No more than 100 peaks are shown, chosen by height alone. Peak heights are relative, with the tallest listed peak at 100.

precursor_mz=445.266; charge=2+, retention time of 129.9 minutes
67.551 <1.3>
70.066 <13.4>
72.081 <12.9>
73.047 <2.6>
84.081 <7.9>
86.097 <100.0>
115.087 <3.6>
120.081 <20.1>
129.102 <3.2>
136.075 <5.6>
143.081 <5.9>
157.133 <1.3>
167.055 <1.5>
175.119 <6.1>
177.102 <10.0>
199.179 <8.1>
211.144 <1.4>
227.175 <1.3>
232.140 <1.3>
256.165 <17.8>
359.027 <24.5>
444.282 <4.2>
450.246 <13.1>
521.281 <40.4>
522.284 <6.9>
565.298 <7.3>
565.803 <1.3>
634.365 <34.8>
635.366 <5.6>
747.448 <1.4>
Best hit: AAILAFAGR [high]
Modified residues: none; Molecular formula: C41H68N12O10; Share of listed intensity explained: 73%; Cleavages seen: 6 of 8; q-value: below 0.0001; From protein: Tetratricopeptide repeat protein (PP_1787, Q88LY9); Residues: 225-233; Organism: Pseudomonas putida; Observed mass: 888.517 Da; Order not fixed by the main ion series: F6-A7
What each peak is:
86.097  immonium L/I
115.087  a2
120.081  immonium F
143.081  b2
175.119  y1
199.179  internal IL-CO
227.175  internal IL
232.140  y2
256.165  b3
450.246  y4
521.281  y5
522.284  y5 13C
634.365  y6
635.366  y6 13C
747.448  y7

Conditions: The biological source of the sample is Pseudomonas putida KT2440. The sample: strain: PaW85 (KT2440 isogenic); material: whole cells; genotype: truA deletion; medium: M9 glucose + casamino acids; time: mid-log phase. Proteins were cut into peptides with trypsin. Instrument for these spectra: LTQ Orbitrap XL.